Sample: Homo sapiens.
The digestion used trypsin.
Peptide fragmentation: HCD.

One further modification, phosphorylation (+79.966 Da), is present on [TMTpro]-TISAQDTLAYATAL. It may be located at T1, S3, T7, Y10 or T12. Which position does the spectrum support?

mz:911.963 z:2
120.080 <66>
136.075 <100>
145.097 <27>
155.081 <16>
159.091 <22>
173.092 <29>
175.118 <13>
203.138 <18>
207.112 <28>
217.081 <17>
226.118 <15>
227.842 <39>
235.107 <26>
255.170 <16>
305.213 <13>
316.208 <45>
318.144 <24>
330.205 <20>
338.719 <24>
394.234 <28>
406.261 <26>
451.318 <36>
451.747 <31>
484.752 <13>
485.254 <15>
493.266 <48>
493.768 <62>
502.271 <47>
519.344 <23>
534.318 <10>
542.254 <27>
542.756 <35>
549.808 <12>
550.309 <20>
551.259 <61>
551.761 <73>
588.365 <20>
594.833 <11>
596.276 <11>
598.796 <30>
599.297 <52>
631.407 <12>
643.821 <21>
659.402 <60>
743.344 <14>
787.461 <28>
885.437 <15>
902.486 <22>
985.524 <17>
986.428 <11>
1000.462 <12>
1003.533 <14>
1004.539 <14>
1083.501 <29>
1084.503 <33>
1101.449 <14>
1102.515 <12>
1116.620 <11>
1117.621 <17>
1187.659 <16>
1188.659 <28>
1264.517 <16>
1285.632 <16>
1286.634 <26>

The site of modification is S3; the peptide is [TMTpro]-TIS[Phospho]AQDTLAYATAL. Checked against b1 at 406.261 and b2 at 519.344: S3 fits, no fit for T1. With the modification on S3 there is a fit to b5 at 885.437 and b6 at 1000.462; with it on T7 there is not. What is seen for b5 at 885.437, b6 at 1000.462 and b9 at 1285.632 fits S3 and does not fit Y10.

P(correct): 99%
Fragment ions:
m/z 136.075: Imm-Y
m/z 203.138: y2
m/z 305.213: cleaved tag
m/z 406.261: b1
m/z 519.344: b2
m/z 588.365: b3-H3PO4
m/z 659.402: b4-H3PO4
m/z 787.461: b5-H3PO4
m/z 885.437: b5
m/z 902.486: b6-H3PO4
m/z 1000.462: b6
m/z 1003.533: b7-H3PO4
m/z 1004.539: b7-H3PO4 13C
m/z 1083.501: b7-H2O
m/z 1084.503: b7-H2O 13C
m/z 1116.620: b8-H3PO4
m/z 1187.659: b9-H3PO4
m/z 1285.632: b9
m/z 1286.634: b9 13C